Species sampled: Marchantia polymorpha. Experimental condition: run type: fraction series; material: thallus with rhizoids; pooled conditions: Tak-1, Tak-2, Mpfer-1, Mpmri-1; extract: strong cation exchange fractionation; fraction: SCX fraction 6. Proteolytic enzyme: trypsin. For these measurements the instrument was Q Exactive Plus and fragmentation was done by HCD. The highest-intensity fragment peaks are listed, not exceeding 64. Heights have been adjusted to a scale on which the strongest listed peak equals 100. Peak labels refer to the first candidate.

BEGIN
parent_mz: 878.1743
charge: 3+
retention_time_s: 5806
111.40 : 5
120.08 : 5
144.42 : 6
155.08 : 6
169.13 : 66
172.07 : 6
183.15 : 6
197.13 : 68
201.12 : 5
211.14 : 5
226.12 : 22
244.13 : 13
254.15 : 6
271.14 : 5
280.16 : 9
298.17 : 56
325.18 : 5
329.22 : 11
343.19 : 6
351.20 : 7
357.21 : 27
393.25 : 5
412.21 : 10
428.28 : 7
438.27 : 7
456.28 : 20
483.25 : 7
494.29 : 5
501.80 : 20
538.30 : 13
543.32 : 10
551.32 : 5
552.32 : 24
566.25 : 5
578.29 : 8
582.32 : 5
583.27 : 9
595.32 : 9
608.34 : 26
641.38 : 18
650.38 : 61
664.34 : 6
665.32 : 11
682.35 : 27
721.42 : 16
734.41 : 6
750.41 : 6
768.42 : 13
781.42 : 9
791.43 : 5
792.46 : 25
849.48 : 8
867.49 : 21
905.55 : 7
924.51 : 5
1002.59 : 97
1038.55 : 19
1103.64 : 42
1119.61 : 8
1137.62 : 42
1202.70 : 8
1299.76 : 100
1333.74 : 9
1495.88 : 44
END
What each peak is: 120.08 is Imm-F; 155.08 is b2-H2O; 169.13 is int(VP-CO); 172.07 is int(GN); 183.15 is int(PI-CO); 197.13 is int(VP); 201.12 is int(VT); 211.14 is int(PI); 226.12 is b3-H2O; 244.13 is b3; 271.14 is int(VGN); 280.16 is int(PVT-H2O); 298.17 is int(PVT); 325.18 is int(GPAV); 329.22 is a4; 351.20 is y3; 357.21 is b4; 393.25 is int(VPVP); 428.28 is a5; 438.27 is b5-H2O; 456.28 is b5; 494.29 is int(PVPVT); 501.80 is y10^2+; 538.30 is int(PAVGNV); 543.32 is b6; 551.32 is y5; 552.32 is y11^2+; 582.32 is b7-H2O; 608.34 is y6; 641.38 is y13-H2O^2+; 650.38 is y13^2+; 721.42 is y7; 750.41 is b9-H2O; 768.42 is b9; 792.46 is y8; 849.48 is b10-H2O; 867.49 is b10; 905.55 is y9; 924.51 is b11; 1002.59 is y10; 1038.55 is b12; 1103.64 is y11; 1119.61 is b13-H2O; 1137.62 is b13; 1202.70 is y12; 1299.76 is y13; 1333.74 is b15; 1495.88 is y15
Interpretation: ATALVSGPAVGNVPVPVTPIAIGSLGFK [confident, 99%]
Modified residues: none
Chemical formula: C122H202N30O34
Monoisotopic mass: 2631.5000 Da
Mass error: +0.4 ppm
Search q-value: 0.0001
Neutral mass: 2631.501 Da
Residues the ladder does not order: A1-A3, G7-A9, P14-V15, S24-L25, G26-K28